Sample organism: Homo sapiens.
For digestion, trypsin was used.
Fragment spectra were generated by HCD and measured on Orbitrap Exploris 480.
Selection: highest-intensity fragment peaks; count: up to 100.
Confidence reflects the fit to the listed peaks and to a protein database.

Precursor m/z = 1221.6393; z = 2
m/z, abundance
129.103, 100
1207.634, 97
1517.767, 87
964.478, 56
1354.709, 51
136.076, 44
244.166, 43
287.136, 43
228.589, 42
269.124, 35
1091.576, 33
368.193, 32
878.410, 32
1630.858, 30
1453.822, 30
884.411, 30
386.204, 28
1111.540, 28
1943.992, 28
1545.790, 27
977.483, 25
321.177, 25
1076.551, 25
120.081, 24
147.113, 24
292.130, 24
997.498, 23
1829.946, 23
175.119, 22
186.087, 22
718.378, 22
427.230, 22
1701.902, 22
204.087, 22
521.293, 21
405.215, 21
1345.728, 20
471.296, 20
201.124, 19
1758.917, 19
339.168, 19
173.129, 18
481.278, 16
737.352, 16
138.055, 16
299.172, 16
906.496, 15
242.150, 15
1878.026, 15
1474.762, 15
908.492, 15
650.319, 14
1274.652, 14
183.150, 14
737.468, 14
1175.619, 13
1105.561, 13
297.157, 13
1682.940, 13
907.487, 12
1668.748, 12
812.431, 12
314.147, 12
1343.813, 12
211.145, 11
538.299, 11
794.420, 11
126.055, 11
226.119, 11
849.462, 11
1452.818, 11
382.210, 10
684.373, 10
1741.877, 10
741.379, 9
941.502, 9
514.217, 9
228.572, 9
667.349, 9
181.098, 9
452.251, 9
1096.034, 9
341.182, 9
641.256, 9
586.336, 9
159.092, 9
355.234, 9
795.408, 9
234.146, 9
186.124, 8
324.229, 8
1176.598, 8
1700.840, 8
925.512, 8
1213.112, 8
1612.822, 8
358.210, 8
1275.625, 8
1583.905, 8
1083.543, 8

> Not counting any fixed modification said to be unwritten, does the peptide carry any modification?
No reportable modification.

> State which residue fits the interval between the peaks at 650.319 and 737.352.
The residue mass of serine (S) is 87.032, which matches the gap of 87.033.

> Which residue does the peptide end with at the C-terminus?
Lysine (K)

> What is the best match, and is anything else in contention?
ANTVLGQQIYFPIIFSQYDPK
Confidence in the match: 0.99
Competing matches: nothing close

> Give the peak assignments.
120.081  imm. F
129.103  y1-H2O
136.076  imm. Y
147.113  y1
173.129  internal-TV-CO
183.150  internal-PI-CO
186.087  b2
201.124  internal-TV
211.145  internal-PI
242.150  internal-QI
244.166  y2
269.124  b3-H2O
287.136  b3
292.130  internal-QY
299.172  internal-LGQ
314.147  internal-GQQ
324.229  internal-PII
341.182  y3-H2O
358.210  a4
368.193  b4-H2O
386.204  b4
405.215  internal-QIY
427.230  internal-LGQQ
471.296  internal-FPII
481.278  b5-H2O
538.299  b6-H2O
650.319  y5
667.349  b7-NH3
684.373  b7
737.352  y6
794.420  b8-H2O
795.408  b8-NH3
812.431  b8
884.411  y7
908.492  b9-NH3
925.512  b9
997.498  y8
1207.634  y10
1354.709  y11
1517.767  y12
1630.858  y13
1741.877  y14-NH3
1758.917  y14
1943.992  y16